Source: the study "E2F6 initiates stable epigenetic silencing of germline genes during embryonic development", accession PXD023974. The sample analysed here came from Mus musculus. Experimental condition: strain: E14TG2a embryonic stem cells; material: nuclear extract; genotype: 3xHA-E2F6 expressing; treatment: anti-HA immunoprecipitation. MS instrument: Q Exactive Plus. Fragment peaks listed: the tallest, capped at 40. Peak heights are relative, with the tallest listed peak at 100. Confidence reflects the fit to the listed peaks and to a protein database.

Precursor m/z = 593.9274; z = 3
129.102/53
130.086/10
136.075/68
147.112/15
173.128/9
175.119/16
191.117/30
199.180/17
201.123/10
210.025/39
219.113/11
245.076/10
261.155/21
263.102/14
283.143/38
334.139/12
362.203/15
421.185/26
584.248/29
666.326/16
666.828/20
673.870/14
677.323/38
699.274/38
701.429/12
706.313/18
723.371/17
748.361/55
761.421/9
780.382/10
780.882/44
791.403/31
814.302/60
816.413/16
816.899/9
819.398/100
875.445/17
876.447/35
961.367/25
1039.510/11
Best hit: LYREDAAFDDYC(cam)NK
P(correct): 99%
PTMs: carbamidomethylation on C12; Mass error: +1.9 ppm; Share of listed intensity explained: 62%; Protein: Ankyrin repeat domain-containing protein 11 (Ankrd11, E9Q4F7); Species: Mus musculus; Precursor neutral mass: 1778.760 Da; Order not fixed by the main ion series: L1-D5
Peak assignments: 819.398: b7+, 136.075: imm. Y, 814.302: y6+, 748.361: b6+, 129.102: y1-H2O+, 699.274: y5+, 677.323: b5+, 791.403: a7+, 191.117: internal-AF-CO, 584.248: y4+, 421.185: y3+, 961.367: y7+, 261.155: y2+, 147.112: y1+, 263.102: internal-FD, 334.139: internal-AFD, 219.113: internal-AF, 245.076: internal-ED, 130.086: y1-NH3+